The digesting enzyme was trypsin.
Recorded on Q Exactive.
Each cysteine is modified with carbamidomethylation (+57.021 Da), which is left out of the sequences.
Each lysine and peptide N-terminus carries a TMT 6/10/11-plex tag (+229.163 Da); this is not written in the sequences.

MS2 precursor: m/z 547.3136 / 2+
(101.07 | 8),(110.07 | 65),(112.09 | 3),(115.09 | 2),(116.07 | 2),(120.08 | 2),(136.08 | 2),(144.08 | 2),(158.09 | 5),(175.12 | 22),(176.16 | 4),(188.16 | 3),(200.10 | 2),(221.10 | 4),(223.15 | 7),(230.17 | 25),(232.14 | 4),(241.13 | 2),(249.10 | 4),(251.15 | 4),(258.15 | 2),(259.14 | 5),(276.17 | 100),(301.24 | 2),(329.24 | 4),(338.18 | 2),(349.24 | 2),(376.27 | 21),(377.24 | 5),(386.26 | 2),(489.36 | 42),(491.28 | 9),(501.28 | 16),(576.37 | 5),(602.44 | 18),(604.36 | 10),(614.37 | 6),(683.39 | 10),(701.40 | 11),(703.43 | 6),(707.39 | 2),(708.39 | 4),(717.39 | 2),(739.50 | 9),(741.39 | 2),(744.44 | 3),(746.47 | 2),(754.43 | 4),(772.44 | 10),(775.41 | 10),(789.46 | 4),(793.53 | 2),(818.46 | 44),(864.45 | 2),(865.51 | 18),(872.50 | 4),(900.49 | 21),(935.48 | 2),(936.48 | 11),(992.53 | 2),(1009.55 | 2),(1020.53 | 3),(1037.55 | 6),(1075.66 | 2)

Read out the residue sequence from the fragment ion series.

Precursor m/z 547.3136, charge 2+, neutral mass 1092.613 Da.

Reading from the C-terminal end, the y series starts at water plus a proton (19.018):
y1 175.12: +156.10 = R
y2 276.17: +101.05 = T
y? 717.39: +441.22 = a gap, left open
The whole peptide (MH+) lies 376.23 above the last y ion, matching F with the terminal +229.16

b series read N-terminus first; origin at a proton (1.007):
b1 377.24: +376.23 = F with the terminal +229.16
b2 491.28: +114.04 = N
b3 604.36: +113.08 = L/I
b4 703.43: +99.07 = V
b5 818.46: +115.03 = D
Mass difference, last b ion to MH+ minus H2O: 257.15 = a gap consistent with R + T

Sequence matched: FNLVDTR (theoretical mass 1092.613 Da). Note that the steps do not separate L from I.

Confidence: good, 95%
Marked peaks: 175.12 y1 | 276.17 y2 | 717.39 y6 | 377.24 b1 | 491.28 b2 | 604.36 b3 | 703.43 b4 | 818.46 b5 | 158.09 y1-NH3 | 258.15 y2-H2O | 259.14 y2-NH3 | 349.24 a1 | 576.37 a3 | 112.09 imm(R-NH3) | 120.08 imm(F) | 230.17 cleaved tag